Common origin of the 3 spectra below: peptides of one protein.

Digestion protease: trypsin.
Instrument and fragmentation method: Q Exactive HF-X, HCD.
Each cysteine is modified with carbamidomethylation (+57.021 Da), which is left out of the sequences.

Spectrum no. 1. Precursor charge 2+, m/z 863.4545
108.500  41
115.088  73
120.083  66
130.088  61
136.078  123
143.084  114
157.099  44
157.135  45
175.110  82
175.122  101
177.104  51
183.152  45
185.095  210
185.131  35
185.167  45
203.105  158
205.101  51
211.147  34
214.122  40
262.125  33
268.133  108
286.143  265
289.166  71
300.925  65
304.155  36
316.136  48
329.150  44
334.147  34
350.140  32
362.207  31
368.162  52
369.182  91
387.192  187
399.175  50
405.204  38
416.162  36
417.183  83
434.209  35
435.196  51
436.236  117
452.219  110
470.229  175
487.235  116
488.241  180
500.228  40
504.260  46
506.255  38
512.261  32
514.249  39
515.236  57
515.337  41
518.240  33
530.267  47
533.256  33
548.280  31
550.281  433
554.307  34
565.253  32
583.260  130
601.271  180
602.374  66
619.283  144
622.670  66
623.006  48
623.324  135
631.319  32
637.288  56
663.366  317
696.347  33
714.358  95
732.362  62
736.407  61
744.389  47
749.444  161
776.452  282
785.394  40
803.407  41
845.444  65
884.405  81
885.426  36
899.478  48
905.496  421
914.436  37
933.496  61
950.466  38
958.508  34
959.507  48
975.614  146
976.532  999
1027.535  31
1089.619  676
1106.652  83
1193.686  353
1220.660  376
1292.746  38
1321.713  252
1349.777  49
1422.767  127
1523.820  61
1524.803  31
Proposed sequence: TTTTTMIAEILNFNR
Conf.: very strong, 99%
Peak annotations: 976.532 -> y8 | 1089.619 -> y9 | 550.281 -> y4 | 905.496 -> y7 | 1220.660 -> y10 | 663.366 -> y5 | 776.452 -> y6 | 286.143 -> b3-H2O | 1321.713 -> y11 | 185.095 -> b2-H2O | 387.192 -> b4-H2O | 488.241 -> b5-H2O | 203.105 -> b2 | 619.283 -> b6-H2O | 1422.767 -> y12 | 436.236 -> y3 | 175.122 -> y1 | 175.110 -> a2 | 289.166 -> y2 | 120.083 -> F immonium | 1523.820 -> y13 | 435.196 -> int(TTTM) | 959.507 -> y8-NH3 | 316.136 -> int(TTM-H2O) | 157.135 -> int(IA-CO) | 803.407 -> b8-H2O | 506.255 -> b5 | 950.466 -> b9 | 405.204 -> b4 | 304.155 -> b3 | 185.131 -> int(IA) | 334.147 -> int(TTM) | 533.256 -> y4-NH3
Probable second peptide in the scan: GFGNGVSMIIFSGIVAR (2+, m/z 862.98): 205.101 -> b2 | 262.125 -> b3 | 515.337 -> y5 | 602.374 -> y6 | 749.444 -> y7 | 975.614 -> y9 | 1106.652 -> y10 | 1193.686 -> y11 | 1349.777 -> y13

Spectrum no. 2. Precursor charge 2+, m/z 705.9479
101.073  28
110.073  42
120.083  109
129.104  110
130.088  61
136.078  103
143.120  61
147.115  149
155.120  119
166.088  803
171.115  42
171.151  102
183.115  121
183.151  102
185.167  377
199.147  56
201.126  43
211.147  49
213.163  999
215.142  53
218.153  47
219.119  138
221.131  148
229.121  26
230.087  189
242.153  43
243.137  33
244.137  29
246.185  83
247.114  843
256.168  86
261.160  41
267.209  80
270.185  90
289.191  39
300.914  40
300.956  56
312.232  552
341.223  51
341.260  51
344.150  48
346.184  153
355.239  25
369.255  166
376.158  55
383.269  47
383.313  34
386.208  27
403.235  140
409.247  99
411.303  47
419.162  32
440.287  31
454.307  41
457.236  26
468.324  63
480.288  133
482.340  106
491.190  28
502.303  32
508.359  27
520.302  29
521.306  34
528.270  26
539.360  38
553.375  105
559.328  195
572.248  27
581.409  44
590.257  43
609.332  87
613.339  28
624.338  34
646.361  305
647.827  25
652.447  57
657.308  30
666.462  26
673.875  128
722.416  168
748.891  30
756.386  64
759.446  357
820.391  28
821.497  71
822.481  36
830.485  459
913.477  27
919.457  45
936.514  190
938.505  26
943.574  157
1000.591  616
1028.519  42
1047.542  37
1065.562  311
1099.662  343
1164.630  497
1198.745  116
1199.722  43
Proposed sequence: VLVVGLALSGVNAAK
Conf.: very strong, 99%
Peak annotations: 213.163 -> b2 | 1000.591 -> y11 | 312.232 -> b3 | 830.485 -> y9 | 185.167 -> a2 | 759.446 -> y8 | 1099.662 -> y12 | 646.361 -> y7 | 559.328 -> y6 | 369.255 -> int(LVVG) | 943.574 -> y10 | 147.115 -> y1 | 403.235 -> y4 | 129.104 -> y1-H2O | 171.151 -> int(VV-CO) | 270.185 -> int(VGL) | 256.168 -> int(VVG) | 468.324 -> b5 | 143.120 -> int(GL-CO) | 130.088 -> y1-NH3 | 652.447 -> b7 | 199.147 -> int(VV) | 341.223 -> int(VGLA) | 218.153 -> y2 | 411.303 -> b4 | 581.409 -> b6 | 201.126 -> y2-NH3 | 242.153 -> int(GLA) | 171.115 -> int(GL) | 289.191 -> y3 | 502.303 -> y5 | 386.208 -> y4-NH3 | 355.239 -> int(GLAL)
Probable second peptide in the scan: VM(ox)VEDVLEAYVK (2+, m/z 705.87): 246.185 -> y2 | 247.114 -> b2 | 346.184 -> b3 | 409.247 -> y3 | 480.288 -> y4 | 590.257 -> b5 | 609.332 -> y5 | 722.416 -> y6 | 936.514 -> y8 | 1065.562 -> y9 | 1164.630 -> y10

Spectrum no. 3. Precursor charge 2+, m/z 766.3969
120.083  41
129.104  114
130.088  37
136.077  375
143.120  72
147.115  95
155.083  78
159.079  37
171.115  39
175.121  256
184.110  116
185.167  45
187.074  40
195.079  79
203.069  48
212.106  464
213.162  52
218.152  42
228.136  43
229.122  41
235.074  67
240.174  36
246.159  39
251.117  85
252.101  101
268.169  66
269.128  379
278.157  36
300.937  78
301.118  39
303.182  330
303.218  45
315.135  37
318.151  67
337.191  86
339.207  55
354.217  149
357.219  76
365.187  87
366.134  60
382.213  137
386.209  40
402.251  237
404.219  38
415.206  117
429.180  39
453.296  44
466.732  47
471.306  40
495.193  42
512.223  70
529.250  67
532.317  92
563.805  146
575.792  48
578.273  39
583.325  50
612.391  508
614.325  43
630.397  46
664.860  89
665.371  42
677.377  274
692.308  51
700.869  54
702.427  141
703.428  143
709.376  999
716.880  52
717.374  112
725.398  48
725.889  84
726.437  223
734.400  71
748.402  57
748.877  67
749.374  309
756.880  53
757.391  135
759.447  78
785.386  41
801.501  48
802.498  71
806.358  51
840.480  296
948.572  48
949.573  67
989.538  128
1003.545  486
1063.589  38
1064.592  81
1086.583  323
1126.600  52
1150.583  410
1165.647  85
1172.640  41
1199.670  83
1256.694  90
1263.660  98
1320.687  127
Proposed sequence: NPGIM(ox)YNNPIVQR
Conf.: very strong, 99%
Peak annotations: 709.376 -> y12++ | 612.391 -> y5 | 1003.545 -> y8 | 212.106 -> b2 | 1150.583 -> y9 | 269.128 -> b3 | 136.077 -> Y immonium | 303.182 -> y2 | 1086.583 -> y9-CH4SO | 840.480 -> y7 | 677.377 -> y12-CH4SO++ | 175.121 -> y1 | 402.251 -> y3 | 726.437 -> y6 | 354.217 -> a4 | 382.213 -> b4 | 757.391 -> prec-H2O++ | 1320.687 -> y11 | 415.206 -> int(PGIM(ox)) | 184.110 -> a2 | 252.101 -> b3-NH3 | 1263.660 -> y10 | 1256.694 -> y11-CH4SO | 365.187 -> b4-NH3 | 251.117 -> b3-H2O | 1199.670 -> y10-CH4SO | 195.079 -> b2-NH3 | 155.083 -> int(PG) | 143.120 -> int(GI-CO) | 734.400 -> prec-CH4SO++ | 512.223 -> b5-NH3 | 529.250 -> b5 | 318.151 -> int(GIM(ox)) | 268.169 -> int(PGI) | 213.162 -> int(IV) | 806.358 -> b7 | 575.792 -> y9++ | 185.167 -> int(IV-CO) | 228.136 -> int(VQ) | 171.115 -> int(GI) | 578.273 -> int(PGIM(ox)Y)

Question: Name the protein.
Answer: UDP-N-acetylmuramoylalanine--D-glutamate ligase (murD, A0AAW9K2X2, Carnobacterium maltaromaticum).

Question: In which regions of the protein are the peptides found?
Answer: VLVVGLALSGVNAAK (12-26), NPGIMYNNPIVQR (79-91), TTTTTMIAEILNFNR (124-138).

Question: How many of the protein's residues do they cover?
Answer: 43/460 residues (9%).